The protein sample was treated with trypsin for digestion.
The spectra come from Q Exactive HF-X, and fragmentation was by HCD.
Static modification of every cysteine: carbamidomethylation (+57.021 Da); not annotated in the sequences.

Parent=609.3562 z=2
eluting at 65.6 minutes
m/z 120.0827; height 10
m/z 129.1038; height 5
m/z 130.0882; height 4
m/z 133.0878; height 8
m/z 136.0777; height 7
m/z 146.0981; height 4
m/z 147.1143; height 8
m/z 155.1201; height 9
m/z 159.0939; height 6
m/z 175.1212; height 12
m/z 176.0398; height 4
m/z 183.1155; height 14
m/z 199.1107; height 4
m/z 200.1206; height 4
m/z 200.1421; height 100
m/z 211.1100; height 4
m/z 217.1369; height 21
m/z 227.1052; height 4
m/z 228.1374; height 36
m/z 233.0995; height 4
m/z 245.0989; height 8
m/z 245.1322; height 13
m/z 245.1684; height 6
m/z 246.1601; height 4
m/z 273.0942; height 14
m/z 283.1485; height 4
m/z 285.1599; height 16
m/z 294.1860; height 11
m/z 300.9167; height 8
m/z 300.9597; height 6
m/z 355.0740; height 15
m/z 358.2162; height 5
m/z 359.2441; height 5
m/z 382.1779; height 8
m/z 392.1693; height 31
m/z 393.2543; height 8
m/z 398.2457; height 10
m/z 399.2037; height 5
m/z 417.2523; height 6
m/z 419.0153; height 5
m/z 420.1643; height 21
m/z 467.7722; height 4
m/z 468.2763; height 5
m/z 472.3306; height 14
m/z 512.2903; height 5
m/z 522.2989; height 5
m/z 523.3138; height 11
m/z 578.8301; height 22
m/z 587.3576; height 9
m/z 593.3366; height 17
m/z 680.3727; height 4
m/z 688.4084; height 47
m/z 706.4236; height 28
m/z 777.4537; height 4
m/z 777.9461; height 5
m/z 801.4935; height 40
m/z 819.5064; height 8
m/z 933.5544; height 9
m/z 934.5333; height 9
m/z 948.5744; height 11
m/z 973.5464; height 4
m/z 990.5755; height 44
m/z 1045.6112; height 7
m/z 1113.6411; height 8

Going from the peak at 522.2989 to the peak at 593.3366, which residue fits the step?
The residue mass of alanine (A) is 71.0371, which matches the gap of 71.0377.

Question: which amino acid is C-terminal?
The residue is lysine (K).

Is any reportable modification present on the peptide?
None.

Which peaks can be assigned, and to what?
y1 = 147.11; y2 = 294.19; y3 = 393.25; y4 = 522.30; y5 = 593.34; y6 = 706.42; y7 = 819.51; y8 = 933.55; y9 = 990.58; b2 = 228.14; b3 = 285.16; b4 = 399.20; b5 = 512.29; y1-H2O = 129.10; y1-NH3 = 130.09; y6-H2O = 688.41; y7-H2O = 801.49; y9-NH3 = 973.55; b2-NH3 = 211.11; b4-NH3 = 382.18; a2 = 200.14; int LGNI = 398.25; Imm-F = 120.08

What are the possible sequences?
NLGNIIAEVFK - secure